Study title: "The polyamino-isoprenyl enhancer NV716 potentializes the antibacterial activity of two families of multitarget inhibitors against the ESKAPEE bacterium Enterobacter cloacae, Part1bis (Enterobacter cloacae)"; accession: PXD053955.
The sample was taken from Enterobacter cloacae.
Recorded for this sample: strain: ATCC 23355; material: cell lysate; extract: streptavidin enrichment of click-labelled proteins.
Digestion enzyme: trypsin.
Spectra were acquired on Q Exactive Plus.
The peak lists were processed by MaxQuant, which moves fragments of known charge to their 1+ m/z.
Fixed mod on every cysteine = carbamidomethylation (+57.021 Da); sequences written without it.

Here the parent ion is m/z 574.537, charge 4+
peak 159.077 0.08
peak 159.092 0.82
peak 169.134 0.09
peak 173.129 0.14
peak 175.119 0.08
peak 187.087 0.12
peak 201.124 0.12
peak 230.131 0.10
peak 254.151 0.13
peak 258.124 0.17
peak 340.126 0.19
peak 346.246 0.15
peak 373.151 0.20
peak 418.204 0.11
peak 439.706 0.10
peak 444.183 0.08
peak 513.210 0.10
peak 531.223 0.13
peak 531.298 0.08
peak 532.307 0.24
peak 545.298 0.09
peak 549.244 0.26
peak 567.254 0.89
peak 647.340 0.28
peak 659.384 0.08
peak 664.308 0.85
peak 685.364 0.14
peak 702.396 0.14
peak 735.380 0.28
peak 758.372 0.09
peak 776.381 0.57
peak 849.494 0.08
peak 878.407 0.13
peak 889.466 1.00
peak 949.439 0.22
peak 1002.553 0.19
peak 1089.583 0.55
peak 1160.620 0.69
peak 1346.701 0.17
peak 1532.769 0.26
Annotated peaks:
346.246	y3 +KAK
532.307	y5 +AD
647.340	y6 +D
776.381	y7 +E
889.466	y8 +I
1002.553	y9 +I
1089.583	y10 +S
545.298	y10^2+
1160.620	y11 +A
1346.701	y12 +W
1532.769	y14 +DA
567.254	b5
664.308	b6 +P
878.407	b8 +VD
439.706	b8^2+
949.439	b9 +A
201.124	y2-NH3
758.372	y7-H2O
549.244	b5-H2O
159.077	int AS
230.131	int AW-CO
258.124	int AW
340.126	int HSD
373.151	int DAW
159.092	immonium W
Top candidate: VQHSDPVDAWASIIEDADKAK, probability 0.99
Mods: none
Elemental formula: C100H155N27O35
Calculated monoisotopic mass: 2294.1179 Da
Backbone bonds with an ion: 13 of 20
Neutral mass: 2294.119 Da
Residues the ladder does not order: V1-D5, A17-D18, K19-K21